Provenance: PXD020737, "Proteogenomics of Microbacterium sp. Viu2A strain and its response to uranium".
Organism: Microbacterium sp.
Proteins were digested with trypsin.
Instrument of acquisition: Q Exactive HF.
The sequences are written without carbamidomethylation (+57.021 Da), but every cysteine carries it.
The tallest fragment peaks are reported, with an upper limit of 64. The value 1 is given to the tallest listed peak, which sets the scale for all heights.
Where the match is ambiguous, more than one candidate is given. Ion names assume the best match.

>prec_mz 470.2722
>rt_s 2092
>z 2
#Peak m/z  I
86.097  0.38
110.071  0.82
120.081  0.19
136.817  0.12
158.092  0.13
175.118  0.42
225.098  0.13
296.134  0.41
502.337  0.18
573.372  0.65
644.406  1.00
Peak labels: 86.097: imm. L/I, 110.071: imm. H, 158.092: y1-NH3, 175.118: y1, 296.134: b3, 644.406: y6
ID: GHTVVSIAR
Estimated confidence: very likely
Calculated mass: 938.5298 Da
Error: +0.1 ppm
Intensity explained: 71%
Cleavages seen: 2 of 8
Protein match: NAD-dependent epimerase (MTE01_10490, A0A4Y3QIR0)